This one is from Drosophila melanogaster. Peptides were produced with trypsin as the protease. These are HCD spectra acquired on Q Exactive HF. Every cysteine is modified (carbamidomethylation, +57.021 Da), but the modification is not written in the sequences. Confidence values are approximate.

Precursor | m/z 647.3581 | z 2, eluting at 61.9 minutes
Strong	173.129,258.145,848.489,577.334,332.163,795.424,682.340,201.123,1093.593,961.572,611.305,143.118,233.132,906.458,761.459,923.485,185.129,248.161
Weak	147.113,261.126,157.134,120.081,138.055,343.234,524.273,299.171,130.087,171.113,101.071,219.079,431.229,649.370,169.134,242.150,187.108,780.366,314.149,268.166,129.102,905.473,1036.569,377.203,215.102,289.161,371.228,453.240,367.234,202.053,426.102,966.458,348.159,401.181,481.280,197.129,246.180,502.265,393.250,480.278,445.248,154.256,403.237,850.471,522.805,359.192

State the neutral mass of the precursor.
1292.702 Da [(m/z − 1.00728) × 2].

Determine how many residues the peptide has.
12 residues long.

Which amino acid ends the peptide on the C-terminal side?
It is lysine (K).

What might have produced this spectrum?
SLGLQLASFETK [high, 99%]

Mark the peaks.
{"Q immonium": 101.071, "F immonium": 120.081, "y1-H2O": 129.102, "y1-NH3": 130.087, "LG-CO internal": 143.118, "y1": 147.113, "LA-CO internal": 157.134, "LG internal": 171.113, "a2": 173.129, "LA internal": 185.129, "b2": 201.123, "LQ internal": 242.150, "y2": 248.161, "b3": 258.145, "GLQ internal": 299.171, "a4": 343.234, "y3-H2O": 359.192, "b4": 371.228, "y3": 377.203, "y8-H2O++": 453.240, "b5-H2O": 481.280, "y4": 524.273, "y5": 611.305, "y6": 682.340, "y7": 795.424, "y8-H2O": 905.473, "y8-NH3": 906.458, "y8": 923.485, "y9": 1036.569, "y10": 1093.593}

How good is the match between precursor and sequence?
With a calculated m/z of 647.3561, the error comes to +3.1 ppm.

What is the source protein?
MIP03875p (nw, C3KGN2), residues 54 to 65.